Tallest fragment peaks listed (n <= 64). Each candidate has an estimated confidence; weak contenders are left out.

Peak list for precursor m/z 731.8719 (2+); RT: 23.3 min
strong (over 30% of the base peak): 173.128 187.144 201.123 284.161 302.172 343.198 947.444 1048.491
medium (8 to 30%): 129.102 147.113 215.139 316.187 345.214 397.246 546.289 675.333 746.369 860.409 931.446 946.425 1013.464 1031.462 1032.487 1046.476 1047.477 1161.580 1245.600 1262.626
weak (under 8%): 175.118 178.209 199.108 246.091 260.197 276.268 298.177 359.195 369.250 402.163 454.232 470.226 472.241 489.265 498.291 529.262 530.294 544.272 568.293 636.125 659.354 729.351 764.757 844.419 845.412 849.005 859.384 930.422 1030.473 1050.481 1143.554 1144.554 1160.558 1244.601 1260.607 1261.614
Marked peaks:
- 147.113: y1+ +K
- 489.265: y4+ +QP[+15.9949]T
- 546.289: y5+ +G
- 675.333: y6+ +E
- 746.369: y7+ +A
- 860.409: y8+ +N
- 947.444: y9+ +S
- 1048.491: y10+ +T
- 1161.580: y11+ +I
- 1262.626: y12+ +T
- 201.123: b2+ +TV
- 302.172: b3+ +T
- 129.102: y1-H2O+
- 343.198: y3-H2O+
- 472.241: y4-NH3+
- 529.262: y5-NH3+
- 930.422: y9-NH3+
- 1030.473: y10-H2O+
- 1031.462: y10-NH3+
- 1144.554: y11-NH3+
- 1245.600: y12-NH3+
- 284.161: b3-H2O+
- 397.246: b4-H2O+
- 498.291: b5-H2O+
- 173.128: a2+
- 187.144: internal TI-CO
- 215.139: internal TI
- 298.177: internal TIT-H2O
- 316.187: internal TIT
- 402.163: internal SNAE
Possible sequences:
* TVTITSNAEGQP[+15.9949]TK (0.40)
Neutral mass: 1461.729 Da

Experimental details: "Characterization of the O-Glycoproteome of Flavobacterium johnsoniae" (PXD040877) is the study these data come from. Sampled organism(s): Flavobacterium johnsoniae UW101. Sample conditions: strain: UW101; extract: SDS-PAGE gel bands, trypsin digest. The proteins underwent trypsin digestion. Spectra from Orbitrap Fusion Lumos.